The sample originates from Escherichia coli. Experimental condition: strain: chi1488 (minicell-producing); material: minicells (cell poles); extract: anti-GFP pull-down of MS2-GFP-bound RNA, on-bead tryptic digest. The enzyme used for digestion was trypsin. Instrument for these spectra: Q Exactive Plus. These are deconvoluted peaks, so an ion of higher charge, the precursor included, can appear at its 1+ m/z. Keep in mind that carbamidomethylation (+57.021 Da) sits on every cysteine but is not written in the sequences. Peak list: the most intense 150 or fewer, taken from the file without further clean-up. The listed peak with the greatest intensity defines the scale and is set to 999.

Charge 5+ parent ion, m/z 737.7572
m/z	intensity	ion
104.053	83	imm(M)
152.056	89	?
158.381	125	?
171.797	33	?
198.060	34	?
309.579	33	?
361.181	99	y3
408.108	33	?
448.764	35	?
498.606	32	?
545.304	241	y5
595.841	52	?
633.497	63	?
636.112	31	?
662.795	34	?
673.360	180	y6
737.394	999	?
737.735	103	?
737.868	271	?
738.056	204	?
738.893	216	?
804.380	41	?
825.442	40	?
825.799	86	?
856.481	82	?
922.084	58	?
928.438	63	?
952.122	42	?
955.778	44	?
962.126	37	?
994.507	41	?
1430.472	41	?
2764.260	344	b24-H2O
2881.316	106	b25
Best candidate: EIDGRKQEPYENVTLDVEEQHQGSVMQALGER
ID confidence: toss-up